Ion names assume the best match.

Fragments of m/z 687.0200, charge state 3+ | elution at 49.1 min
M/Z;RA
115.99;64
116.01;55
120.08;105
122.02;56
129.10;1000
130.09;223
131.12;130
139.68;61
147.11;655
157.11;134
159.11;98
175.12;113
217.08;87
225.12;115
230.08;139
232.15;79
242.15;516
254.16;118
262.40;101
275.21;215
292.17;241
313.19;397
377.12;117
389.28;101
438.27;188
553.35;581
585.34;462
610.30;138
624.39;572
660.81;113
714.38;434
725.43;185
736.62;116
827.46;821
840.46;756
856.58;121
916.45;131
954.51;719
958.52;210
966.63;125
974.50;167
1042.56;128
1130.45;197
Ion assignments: imm(F) = 120.08; y1-18 = 129.10; y1-17 = 130.09; y1 = 147.11; b3-18(2+) = 175.12; TD internal = 217.08; DN internal = 230.08; b2 = 254.16; y2 = 275.21; YK internal = 292.17; y3 = 438.27; b5 = 553.35; y4 = 585.34; y9(2+) = 610.30; b6 = 624.39; y5 = 714.38; b7 = 725.43; y6 = 827.46; b8 = 840.46; b9 = 954.51; y7 = 974.50
ID: RPLSVATDNMM[Oxidation]LEFYKK
Confidence in the match: possible, 55%
Close rivals: RPLSVATDNM[Oxidation]MLEFYKK (unlikely, 35%)
The site of the modification is ambiguous.
From protein: Rho GTPase-activating protein 44 (ARHGAP44, Q17R89) | Species: Homo sapiens | Measured neutral mass: 2058.038 Da

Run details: The sample was sourced from Homo sapiens. Enzyme used for proteolysis: trypsin. Frag. method: HCD.